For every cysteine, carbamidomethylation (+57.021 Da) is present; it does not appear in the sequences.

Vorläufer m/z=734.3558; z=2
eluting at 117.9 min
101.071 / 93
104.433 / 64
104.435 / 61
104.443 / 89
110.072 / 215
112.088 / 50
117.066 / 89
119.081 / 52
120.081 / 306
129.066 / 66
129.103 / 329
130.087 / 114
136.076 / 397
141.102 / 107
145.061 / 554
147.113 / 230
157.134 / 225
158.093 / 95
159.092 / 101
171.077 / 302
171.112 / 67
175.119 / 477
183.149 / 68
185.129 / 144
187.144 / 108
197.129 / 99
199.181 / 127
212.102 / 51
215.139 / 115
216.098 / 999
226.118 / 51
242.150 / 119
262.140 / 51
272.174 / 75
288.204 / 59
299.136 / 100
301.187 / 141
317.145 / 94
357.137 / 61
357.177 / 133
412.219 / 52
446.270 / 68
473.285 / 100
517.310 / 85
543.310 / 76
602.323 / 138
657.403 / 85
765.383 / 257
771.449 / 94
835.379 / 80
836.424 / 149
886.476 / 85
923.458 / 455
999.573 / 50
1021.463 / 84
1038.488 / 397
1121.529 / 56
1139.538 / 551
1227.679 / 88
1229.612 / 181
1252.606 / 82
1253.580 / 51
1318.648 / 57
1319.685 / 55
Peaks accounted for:
175.119: y1 +R
288.204: y2 +I
473.285: y4 +NA
602.323: y5 +E
765.383: y6 +Y
836.424: y7 +A
923.458: y8 +S
1038.488: y9 +D
1139.538: y10 +T
1252.606: y11 +L
145.061: b2 +SG
216.098: b3 +A
158.093: y1-17
1021.463: y9-17
1121.529: y10-18
412.219: b5-18
117.066: a2
101.071: int GA-28
129.066: int GA
157.134: int AL-28
185.129: int AL
187.144: int LT-28
197.129: int LT-18
215.139: int LT
112.088: R-17 immonium
136.076: Y immonium
What it could be:
#1 SGALTDSAYENAIR	0.99
PTMs: none | Elemental formula: C61H98N18O24 | Share of listed intensity explained: 59% | Bonds covered: 11 of 13 | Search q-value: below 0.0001 | Protein: 5-methyltetrahydropteroyltriglutamate--homocysteine methyltransferase (metE, Q7WKM7) | Neutral mass: 1466.697 Da | Residues the ladder does not order: S1-G2, N11-A12
Looks chimeric with: LQDLLDNPGSLKR [z=2] - b2 242.150, b3 357.177, y6 657.403, y7 771.449, y8 886.476, y11 1227.679

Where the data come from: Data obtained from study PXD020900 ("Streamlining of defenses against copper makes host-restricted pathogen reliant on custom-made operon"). Species sampled: Bordetella bronchiseptica. Sample details: material: cells; medium: Stainer-Scholte medium. Proteins were cut into peptides with trypsin. The peptides were measured on Q Exactive.